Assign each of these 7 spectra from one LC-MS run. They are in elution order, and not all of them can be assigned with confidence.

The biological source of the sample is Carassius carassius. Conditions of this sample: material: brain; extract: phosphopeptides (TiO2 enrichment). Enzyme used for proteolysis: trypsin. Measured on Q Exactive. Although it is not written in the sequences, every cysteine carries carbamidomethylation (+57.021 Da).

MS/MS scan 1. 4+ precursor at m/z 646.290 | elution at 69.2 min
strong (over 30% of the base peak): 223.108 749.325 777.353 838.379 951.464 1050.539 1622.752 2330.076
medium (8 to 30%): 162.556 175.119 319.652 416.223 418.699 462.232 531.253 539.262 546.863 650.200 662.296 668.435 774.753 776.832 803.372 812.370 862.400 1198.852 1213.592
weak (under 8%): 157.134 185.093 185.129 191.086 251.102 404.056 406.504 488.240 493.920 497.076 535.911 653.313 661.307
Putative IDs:
1) ARTDHGAEIVYQS(ph)PDISMDGSPR - firm, 98%
Fragment ions: [(175.119, "y1"), (185.093, "internal-SP"), (319.652, "b6(2+)"), (416.223, "y4"), (531.253, "y5"), (535.911, "b14(3+)"), (662.296, "y6"), (749.325, "y7"), (803.372, "b14(2+)"), (838.379, "b8"), (862.400, "y8"), (951.464, "b9"), (1050.539, "b10"), (1213.592, "b11"), (1622.752, "b15-98")]

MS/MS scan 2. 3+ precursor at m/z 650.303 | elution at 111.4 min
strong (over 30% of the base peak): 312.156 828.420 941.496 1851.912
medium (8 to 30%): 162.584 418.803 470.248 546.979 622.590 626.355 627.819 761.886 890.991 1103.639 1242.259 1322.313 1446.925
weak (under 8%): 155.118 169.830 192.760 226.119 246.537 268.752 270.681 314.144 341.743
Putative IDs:
1) S(ph)LEEGVANQLGAMVHGTR - good, 90%
Fragment ions: [(312.156, "b3-98"), (314.144, "internal-ANQ"), (470.248, "y4"), (627.819, "y12(2+)"), (761.886, "y15-17(2+)"), (828.420, "y8"), (941.496, "y9")]

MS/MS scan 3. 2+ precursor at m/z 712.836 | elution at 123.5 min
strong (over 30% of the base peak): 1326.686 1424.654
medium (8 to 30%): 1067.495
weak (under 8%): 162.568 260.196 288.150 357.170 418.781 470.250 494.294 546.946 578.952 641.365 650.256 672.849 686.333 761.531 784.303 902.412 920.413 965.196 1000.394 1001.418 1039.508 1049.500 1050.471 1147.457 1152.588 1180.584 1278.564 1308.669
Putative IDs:
1) RMS(ph)LTDFSFIK - good, 90%
2) RMSLT(ph)DFSFIK - speculative, 10%
The peaks do not settle the modification site.
Fragment ions under the best match: [(260.196, "y2"), (288.150, "b2"), (357.170, "b3-98"), (470.250, "b4-98"), (494.294, "y4"), (641.365, "y5"), (686.333, "b6-98"), (784.303, "b6"), (920.413, "b8-98"), (1000.394, "b8-18"), (1067.495, "b9-98"), (1147.457, "b9-18"), (1180.584, "b10-98"), (1278.564, "b10"), (1424.654, "parent")]

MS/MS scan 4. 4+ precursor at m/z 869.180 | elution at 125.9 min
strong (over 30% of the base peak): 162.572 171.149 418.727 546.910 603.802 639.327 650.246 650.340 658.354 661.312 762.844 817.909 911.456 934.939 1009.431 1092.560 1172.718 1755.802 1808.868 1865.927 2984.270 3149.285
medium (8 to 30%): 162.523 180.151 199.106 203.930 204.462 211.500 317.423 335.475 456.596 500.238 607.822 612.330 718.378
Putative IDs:
1) VVEQELAHSVNASAAVLSEAFPSKPSS(ph)PEGLSR - fair, 75%
2) VVEQELAHSVNASAAVLSEAFPSKPS(ph)SPEGLSR - speculative, 15%
The peaks do not settle the modification site.
Fragment ions under the best match: [(171.149, "a2"), (603.802, "b11(2+)"), (612.330, "y12-98(2+)"), (639.327, "b12(2+)"), (658.354, "y6"), (661.312, "y12(2+)"), (911.456, "y9-98"), (934.939, "y17(2+)"), (1009.431, "y9"), (1092.560, "b10"), (1755.802, "y16")]

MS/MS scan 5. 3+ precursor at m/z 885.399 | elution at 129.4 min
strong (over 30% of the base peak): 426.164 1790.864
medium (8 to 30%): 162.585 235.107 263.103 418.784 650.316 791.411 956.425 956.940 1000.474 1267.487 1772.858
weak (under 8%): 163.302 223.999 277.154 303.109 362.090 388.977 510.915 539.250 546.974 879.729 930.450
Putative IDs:
1) DFYLASS(ph)PPDSFLDDLPAHHTTK - tentative, 45%
2) DFYLASSPPDS(ph)FLDDLPAHHTTK - speculative, 35%
The peaks do not settle the modification site.
Fragment ions under the best match: [(235.107, "a2"), (263.103, "b2"), (277.154, "internal-YL"), (426.164, "b3"), (539.250, "b4"), (791.411, "y7"), (879.729, "parent-17(3+)"), (930.450, "y17-98(2+)"), (1772.858, "y16-18"), (1790.864, "y16")]

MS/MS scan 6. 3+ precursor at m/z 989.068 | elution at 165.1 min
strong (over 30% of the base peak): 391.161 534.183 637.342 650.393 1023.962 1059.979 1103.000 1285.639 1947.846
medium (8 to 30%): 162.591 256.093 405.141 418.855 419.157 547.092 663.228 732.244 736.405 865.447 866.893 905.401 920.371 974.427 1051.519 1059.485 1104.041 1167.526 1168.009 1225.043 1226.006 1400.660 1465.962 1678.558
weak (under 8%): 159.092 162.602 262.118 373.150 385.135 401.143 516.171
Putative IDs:
1) (ac)-SGS(ph)YDESAVTDEAMDSFWEVGNYKR - tentative, 55%
2) (ac)-S(ph)GSYDESAVTDEAMDSFWEVGNYKR - tentative, 45%
The peaks do not settle the modification site.
Fragment ions under the best match: [(159.092, "immonium W"), (256.093, "b3-98"), (405.141, "internal-AMDS"), (419.157, "b4-98"), (534.183, "b5-98"), (637.342, "y5"), (663.228, "b6-98"), (736.405, "y6"), (865.447, "y7"), (920.371, "b9-98"), (974.427, "y16(2+)"), (1023.962, "y17(2+)"), (1051.519, "y8"), (1059.485, "y18(2+)"), (1103.000, "y19(2+)"), (1167.526, "y20(2+)"), (1225.043, "y21(2+)"), (1285.639, "y10"), (1400.660, "y11"), (1947.846, "y16")]

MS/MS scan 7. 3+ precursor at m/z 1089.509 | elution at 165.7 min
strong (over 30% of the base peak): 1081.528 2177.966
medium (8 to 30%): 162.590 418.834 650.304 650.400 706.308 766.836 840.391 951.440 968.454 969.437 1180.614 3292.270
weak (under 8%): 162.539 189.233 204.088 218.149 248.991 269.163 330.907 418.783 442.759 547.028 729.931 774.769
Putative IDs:
1) KAS(ph)PLESSSAADMQFVTQQVIQCAYDIAK - fair, 70%
2) KASPLES(ph)SSAADMQFVTQQVIQCAYDIAK - speculative, 5%
The peaks do not settle the modification site.
Fragment ions under the best match: [(218.149, "y2"), (269.163, "b3-98"), (706.308, "b6"), (840.391, "y7"), (951.440, "y8-17"), (968.454, "y8"), (1081.528, "y9"), (1180.614, "y10")]